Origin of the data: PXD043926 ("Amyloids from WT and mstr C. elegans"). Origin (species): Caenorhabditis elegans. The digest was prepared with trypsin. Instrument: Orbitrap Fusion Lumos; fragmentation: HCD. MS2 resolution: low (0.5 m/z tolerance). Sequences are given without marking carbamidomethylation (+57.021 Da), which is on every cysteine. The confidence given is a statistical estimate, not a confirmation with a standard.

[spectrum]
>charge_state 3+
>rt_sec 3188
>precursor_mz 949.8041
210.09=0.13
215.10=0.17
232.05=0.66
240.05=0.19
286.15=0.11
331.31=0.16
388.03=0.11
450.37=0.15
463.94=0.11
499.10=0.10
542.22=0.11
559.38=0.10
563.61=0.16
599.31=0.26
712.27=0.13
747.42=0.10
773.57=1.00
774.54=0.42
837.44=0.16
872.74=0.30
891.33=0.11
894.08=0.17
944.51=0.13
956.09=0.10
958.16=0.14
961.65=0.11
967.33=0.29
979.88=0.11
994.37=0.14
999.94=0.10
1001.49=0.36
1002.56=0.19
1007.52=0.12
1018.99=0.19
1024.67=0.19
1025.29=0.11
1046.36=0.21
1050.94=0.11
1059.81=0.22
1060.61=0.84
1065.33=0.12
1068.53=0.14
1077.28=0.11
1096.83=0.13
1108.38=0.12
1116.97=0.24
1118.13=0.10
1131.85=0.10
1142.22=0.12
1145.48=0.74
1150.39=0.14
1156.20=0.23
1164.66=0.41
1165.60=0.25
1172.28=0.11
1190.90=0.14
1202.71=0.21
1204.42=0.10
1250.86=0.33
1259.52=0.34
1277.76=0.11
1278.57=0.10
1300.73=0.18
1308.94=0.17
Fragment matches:
ion	m/z
y3 +FRK	450.37
y6 +PLL	773.57
y8 +EV	1001.49
y9 +Y	1164.66
y10 +L	1277.76
y15^2	967.33
y16^2 +D	1024.67
y18^2 +IA	1116.97
y19^2 +G	1145.48
y21^2 +NN	1259.52
y22^2 +V	1308.94
b2 +AC	232.05
b3 +V	331.31
b5 +NN	559.38
y2-NH3	286.15
b5-NH3	542.22
b6-NH3	599.31
b13^2 or b7-NH3	712.27
y7 or y22^3	872.74
y6 M+1	774.54
y8 M+1	1002.56
y9 M+1	1165.60
y10 M+1	1278.57
Leading candidate: ACVNNGIADFNSCFLYEVPLLFRK
Probability: 99%
Chemical formula: C129H195N33O36S2
Theoretical neutral mass: 2846.3884 Da
Error: +0.7 ppm
Matched intensity: 51%
Bonds covered: 11 of 23
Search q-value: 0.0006
Source protein: Acetyl-CoA hydrolase (acer-1, Q18599)
Protein positions: 119-142
Observed mass: 2846.390 Da